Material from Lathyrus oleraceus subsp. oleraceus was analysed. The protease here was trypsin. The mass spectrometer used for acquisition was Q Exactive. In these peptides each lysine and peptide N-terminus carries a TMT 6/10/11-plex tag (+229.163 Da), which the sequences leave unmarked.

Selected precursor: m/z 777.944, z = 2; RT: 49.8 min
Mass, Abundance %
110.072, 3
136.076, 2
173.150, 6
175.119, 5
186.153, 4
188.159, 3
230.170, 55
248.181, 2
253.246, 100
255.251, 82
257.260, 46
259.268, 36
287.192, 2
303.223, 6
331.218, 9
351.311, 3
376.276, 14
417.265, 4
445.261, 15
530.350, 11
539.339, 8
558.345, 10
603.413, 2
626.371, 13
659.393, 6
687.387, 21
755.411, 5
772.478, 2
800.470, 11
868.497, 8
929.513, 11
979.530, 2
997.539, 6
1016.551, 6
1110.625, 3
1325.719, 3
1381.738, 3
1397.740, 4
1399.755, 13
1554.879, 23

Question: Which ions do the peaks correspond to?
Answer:
- y1, 376.276
- y2, 539.339
- y3, 626.371
- y4, 755.411
- y5, 868.497
- y6, 997.539
- y7, 1110.625
- b1, 331.218
- b2, 445.261
- b3, 558.345
- b4, 687.387
- b5, 800.470
- b6, 929.513
- b7, 1016.551
- y6-H2O, 979.530
- a1, 303.223
- a2, 417.265
- a3, 530.350
- a4, 659.393
- a5, 772.478
- parent, 1554.879
- imm(Y), 136.076
- tag ion, 230.170

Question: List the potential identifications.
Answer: TNLELESYK, very high

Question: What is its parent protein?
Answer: TATA-binding protein (KIW84_015806, A0A9D5H0W8, Pisum sativum), residues 45 to 53.

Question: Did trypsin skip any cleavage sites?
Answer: No missed cleavages.